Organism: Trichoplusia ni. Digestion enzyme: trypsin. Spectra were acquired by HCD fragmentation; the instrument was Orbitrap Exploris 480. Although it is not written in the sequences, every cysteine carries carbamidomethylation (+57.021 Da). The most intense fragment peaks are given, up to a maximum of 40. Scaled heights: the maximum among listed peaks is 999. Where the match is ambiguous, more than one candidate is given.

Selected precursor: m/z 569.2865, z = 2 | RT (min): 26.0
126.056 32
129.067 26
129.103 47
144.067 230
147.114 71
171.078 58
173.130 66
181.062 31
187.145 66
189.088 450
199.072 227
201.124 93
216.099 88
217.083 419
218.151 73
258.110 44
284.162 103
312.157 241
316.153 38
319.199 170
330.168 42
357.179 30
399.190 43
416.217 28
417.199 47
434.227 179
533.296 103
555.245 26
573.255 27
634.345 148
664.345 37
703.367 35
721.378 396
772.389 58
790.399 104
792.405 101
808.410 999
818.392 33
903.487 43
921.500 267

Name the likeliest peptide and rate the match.
DTLSSTVDTAK
Posterior probability: 99%
Also possible: none close

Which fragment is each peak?
y1-H2O 129.103, y1 147.114, a2 189.088, b2-H2O 199.072, y2-NH3 201.124, b2 217.083, y2 218.151, b3-H2O 312.157, internal-TVD 316.153, y3 319.199, b3 330.168, b4-H2O 399.190, y4-H2O 416.217, b4 417.199, y4 434.227, y5 533.296, y6 634.345, y7-H2O 703.367, y7 721.378, y8-H2O 790.399, y8 808.410, y9-H2O 903.487, y9 921.500

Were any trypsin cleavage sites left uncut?
No missed cleavages.

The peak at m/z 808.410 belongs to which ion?
m/z 808.410 represents y8, namely the last 8 residues (SSTVDTAK), charge 1+.

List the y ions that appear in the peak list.
y1, y2, y3, y4, y5, y6, y7, y8 and y9.

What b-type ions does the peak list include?
b2, b3 and b4.